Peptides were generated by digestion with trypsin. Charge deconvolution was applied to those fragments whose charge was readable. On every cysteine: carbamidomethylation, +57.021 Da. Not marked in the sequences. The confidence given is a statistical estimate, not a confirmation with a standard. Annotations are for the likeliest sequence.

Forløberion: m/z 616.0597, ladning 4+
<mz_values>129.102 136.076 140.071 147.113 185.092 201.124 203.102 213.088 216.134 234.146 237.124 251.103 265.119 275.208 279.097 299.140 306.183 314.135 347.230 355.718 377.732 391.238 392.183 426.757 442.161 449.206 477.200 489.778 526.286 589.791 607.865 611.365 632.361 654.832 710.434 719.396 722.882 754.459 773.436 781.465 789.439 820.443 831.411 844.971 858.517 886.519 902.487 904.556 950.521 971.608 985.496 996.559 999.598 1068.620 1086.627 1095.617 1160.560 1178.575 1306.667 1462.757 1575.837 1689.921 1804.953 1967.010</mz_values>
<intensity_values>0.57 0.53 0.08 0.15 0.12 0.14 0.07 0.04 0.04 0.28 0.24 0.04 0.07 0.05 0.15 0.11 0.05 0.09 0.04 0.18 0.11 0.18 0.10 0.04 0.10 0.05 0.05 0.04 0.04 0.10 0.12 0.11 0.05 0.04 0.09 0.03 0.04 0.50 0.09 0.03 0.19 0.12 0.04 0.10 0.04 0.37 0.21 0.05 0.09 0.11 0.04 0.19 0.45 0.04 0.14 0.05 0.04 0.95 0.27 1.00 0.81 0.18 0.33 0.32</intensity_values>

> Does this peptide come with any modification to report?
Negative.

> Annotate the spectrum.
* 1462.757 = y13
* 1178.575 = y10
* 1575.837 = y14
* 129.102 = y1-H2O
* 136.076 = imm Y
* 1967.010 = y17
* 1306.667 = y11
* 237.124 = internal TY-CO
* 902.487 = y16 2+
* 147.113 = y1
* 279.097 = internal YD
* 820.443 = y7
* 392.183 = internal YDI
* 589.791 = y10 2+
* 844.971 = y15 2+
* 442.161 = internal YYD
* 314.135 = b3-H2O
* 265.119 = internal TY
* 203.102 = a2
* 275.208 = y2
* 477.200 = b4-H2O
* 632.361 = y5
* 213.088 = b2-H2O
* 722.882 = y13-H2O 2+
* 1160.560 = y10-H2O
* 251.103 = internal YD-CO
* 719.396 = y6

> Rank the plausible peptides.
ETTYYDILGVKPTCTSDELKK
How sure: 99%

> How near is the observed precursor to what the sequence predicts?
By calculation the m/z is 616.0596, which means an error of +0.1 ppm.

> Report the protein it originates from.
DnaJ homolog subfamily A member 1 (LOC113500490, A0A7E5W8U8, Trichoplusia ni), residues 4 to 24.